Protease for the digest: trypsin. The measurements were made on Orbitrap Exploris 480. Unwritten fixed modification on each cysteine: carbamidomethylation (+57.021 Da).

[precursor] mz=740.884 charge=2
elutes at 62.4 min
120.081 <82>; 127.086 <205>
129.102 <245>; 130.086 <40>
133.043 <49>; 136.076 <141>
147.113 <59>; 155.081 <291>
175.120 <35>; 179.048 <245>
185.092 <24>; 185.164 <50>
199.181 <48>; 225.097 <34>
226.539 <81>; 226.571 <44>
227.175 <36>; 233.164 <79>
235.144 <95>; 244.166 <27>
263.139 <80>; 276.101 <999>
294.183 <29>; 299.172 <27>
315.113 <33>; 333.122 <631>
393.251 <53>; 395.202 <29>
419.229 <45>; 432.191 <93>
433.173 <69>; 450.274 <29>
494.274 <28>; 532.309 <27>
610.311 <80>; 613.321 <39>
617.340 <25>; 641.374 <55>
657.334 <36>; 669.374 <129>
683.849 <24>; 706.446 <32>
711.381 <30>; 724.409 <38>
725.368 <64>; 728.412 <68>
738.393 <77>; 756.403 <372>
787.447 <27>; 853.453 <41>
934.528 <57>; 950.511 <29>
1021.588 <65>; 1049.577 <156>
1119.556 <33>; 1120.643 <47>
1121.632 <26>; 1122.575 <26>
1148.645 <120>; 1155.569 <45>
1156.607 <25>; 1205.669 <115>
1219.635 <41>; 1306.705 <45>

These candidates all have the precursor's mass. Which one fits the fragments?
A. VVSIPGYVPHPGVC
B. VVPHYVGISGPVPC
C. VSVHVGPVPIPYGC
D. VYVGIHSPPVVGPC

The answer is D.

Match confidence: 0.99
Ions assigned: 127.086 int. GP-CO, 133.043 immonium C(cam), 136.076 immonium Y, 155.081 int. GP, 179.048 y1, 185.092 int. SP, 225.097 int. HS, 235.144 a2, 263.139 b2, 276.101 y2, 294.183 int. PPV, 315.113 y3-H2O, 333.122 y3, 393.251 int. PPVV, 395.202 int. GIHS, 419.229 b4, 432.191 y4, 450.274 int. PPVVG, 532.309 b5, 641.374 a6, 669.374 b6, 725.368 y7, 728.412 a7, 738.393 b7-H2O, 756.403 b7, 853.453 b8, 950.511 b9, 1021.588 a10, 1049.577 b10, 1119.556 y11, 1120.643 a11, 1148.645 b11, 1205.669 b12